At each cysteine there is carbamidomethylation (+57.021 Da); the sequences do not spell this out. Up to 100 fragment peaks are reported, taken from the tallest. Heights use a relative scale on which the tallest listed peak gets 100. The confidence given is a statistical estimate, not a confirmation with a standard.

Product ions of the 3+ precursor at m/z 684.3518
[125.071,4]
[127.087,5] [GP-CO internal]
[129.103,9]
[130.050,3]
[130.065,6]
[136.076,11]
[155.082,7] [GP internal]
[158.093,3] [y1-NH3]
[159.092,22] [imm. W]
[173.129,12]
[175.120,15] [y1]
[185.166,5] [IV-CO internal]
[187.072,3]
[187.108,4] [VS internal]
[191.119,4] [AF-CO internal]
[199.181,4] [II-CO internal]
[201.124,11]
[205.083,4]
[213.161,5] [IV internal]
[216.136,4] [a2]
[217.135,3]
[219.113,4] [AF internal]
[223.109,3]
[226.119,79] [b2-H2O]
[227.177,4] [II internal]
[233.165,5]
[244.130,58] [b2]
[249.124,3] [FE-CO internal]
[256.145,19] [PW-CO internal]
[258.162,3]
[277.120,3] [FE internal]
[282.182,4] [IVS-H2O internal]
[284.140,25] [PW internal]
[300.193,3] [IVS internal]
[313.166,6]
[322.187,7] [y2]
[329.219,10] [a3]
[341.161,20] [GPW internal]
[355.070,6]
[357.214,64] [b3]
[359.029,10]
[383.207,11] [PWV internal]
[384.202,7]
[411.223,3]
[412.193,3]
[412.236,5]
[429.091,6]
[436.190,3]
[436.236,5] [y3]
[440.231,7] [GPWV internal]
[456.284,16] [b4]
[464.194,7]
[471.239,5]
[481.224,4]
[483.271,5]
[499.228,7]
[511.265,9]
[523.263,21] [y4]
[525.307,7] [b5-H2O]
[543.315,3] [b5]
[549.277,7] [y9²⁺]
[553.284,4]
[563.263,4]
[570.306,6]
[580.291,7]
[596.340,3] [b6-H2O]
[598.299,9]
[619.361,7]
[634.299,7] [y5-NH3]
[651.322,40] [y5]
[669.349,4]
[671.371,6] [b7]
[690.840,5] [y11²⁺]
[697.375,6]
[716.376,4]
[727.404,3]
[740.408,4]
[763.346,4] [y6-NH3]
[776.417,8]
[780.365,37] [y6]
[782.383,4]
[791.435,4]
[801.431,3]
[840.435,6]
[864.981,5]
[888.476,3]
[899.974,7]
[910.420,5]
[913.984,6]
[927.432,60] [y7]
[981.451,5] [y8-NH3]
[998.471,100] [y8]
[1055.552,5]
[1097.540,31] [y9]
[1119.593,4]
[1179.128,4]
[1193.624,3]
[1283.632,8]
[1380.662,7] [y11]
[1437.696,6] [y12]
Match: [Carbamyl]-SIIVSAGPWVAFEQSNFR (90%)
PTMs: carbamylation on the N-terminus
Precursor error: +3.1 ppm
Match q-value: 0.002
Neutral mass: 2050.034 Da
Residues whose order the peaks leave open: S1-I2, P8-W9

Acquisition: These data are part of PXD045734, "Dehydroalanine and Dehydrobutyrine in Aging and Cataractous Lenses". The specimen is from Homo sapiens. The sample: material: lens fiber cells; extract: urea-insoluble fraction; lens region: inner nucleus. The digesting enzyme was trypsin. Spectra were recorded on Q Exactive using HCD fragmentation.